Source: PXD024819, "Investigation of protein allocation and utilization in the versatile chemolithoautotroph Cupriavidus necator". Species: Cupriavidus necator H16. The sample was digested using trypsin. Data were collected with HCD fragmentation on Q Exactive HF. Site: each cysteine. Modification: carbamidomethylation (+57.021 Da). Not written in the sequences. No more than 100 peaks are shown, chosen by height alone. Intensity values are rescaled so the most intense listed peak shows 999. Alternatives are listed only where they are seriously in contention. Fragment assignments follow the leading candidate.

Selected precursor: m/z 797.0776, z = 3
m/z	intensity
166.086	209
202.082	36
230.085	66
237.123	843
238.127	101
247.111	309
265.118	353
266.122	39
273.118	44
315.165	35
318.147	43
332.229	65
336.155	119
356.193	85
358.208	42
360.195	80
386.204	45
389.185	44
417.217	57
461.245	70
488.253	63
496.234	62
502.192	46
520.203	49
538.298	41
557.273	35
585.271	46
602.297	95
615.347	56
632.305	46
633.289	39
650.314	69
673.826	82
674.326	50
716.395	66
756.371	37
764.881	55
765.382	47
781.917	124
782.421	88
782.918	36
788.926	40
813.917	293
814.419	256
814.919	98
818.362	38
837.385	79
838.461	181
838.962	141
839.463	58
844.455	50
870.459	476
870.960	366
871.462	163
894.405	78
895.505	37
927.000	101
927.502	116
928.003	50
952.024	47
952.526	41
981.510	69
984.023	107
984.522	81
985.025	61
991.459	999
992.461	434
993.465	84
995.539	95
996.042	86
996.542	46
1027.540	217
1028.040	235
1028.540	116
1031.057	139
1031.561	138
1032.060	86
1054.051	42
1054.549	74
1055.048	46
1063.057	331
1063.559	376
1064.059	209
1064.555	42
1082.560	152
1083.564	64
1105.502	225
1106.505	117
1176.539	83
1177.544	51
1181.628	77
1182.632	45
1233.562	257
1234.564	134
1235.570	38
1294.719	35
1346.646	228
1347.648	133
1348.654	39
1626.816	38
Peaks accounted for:
* 202.082 = internal SN
* 237.123 = a2
* 238.127 = a2 isotope
* 247.111 = b2-H2O
* 265.118 = b2
* 266.122 = b2 isotope
* 273.118 = internal ASN
* 315.165 = internal SNI
* 318.147 = b3-H2O
* 332.229 = y3
* 336.155 = b3
* 386.204 = internal ASNI
* 389.185 = internal M[+15.9949]QL
* 520.203 = b5-NH3
* 615.347 = y6
* 632.305 = b6-H2O
* 633.289 = b6-NH3
* 650.314 = b6
* 716.395 = y7
* 764.881 = b14-NH3 2+
* 765.382 = b14-NH3 2+ isotope
* 781.917 = y15-CH4SO 2+
* 782.421 = y15-CH4SO 2+ isotope
* 782.918 = y15-CH4SO 2+ 2nd isotope
* 813.917 = y15 2+
* 814.419 = y15 2+ isotope
* 814.919 = y15 2+ 2nd isotope
* 838.461 = y16-CH4SO 2+
* 838.962 = y16-CH4SO 2+ isotope
* 839.463 = y16-CH4SO 2+ 2nd isotope
* 844.455 = y8
* 870.459 = y16 2+
* 870.960 = y16 2+ isotope
* 871.462 = y16 2+ 2nd isotope
* 927.000 = y17 2+
* 927.502 = y17 2+ isotope
* 928.003 = y17 2+ 2nd isotope
* 952.024 = y18-CH4SO 2+
* 952.526 = y18-CH4SO 2+ isotope
* 981.510 = y9
* 984.023 = y18 2+
* 984.522 = y18 2+ isotope
* 985.025 = y18 2+ 2nd isotope
* 995.539 = y19-CH4SO 2+
* 996.042 = y19-CH4SO 2+ isotope
* 996.542 = y19-CH4SO 2+ 2nd isotope
* 1027.540 = y19 2+
* 1028.040 = y19 2+ isotope
* 1028.540 = y19 2+ 2nd isotope
* 1031.057 = y20-CH4SO 2+
* 1031.561 = y20-CH4SO 2+ isotope
* 1032.060 = y20-CH4SO 2+ 2nd isotope
* 1054.051 = y20-H2O 2+
* 1054.549 = y20-NH3 2+
* 1055.048 = y20-NH3 2+ isotope
* 1063.057 = y20 2+
* 1063.559 = y20 2+ isotope
* 1064.059 = y20 2+ 2nd isotope
* 1064.555 = y20 2+ 3rd isotope
* 1082.560 = y10
* 1083.564 = y10 isotope
* 1181.628 = y11
* 1182.632 = y11 isotope
* 1294.719 = y12
* 1626.816 = y15
Candidate: TYASNILGM[+15.9949]QLVTHQTGPEGKK
Estimated confidence: 99%
PTMs: oxidation on M9
Elemental formula: C103H169N29O34S
Calculated mass: 2388.2107 Da
Intensity explained: 66%
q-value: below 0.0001
Source protein: Succinate--CoA ligase [ADP-forming] subunit beta (sucC, Q0KE75)
Residues: 71-92
Taxon: Cupriavidus necator
Stretches of unproven order: T1-Y2, G8-Q10, G17-E19, G20-K22
Likely interfering peptide: VM[+15.9949]IGANPGGGFDQTGR, 2+, precursor 796.88. Ions: b3 360.195, b4 417.217, y4 461.245, b5 488.253, b6 602.297, b8 756.371, y8 837.385, y9 894.405, y10 991.459, y11 1105.502, y12 1176.539, y13 1233.562, y14 1346.646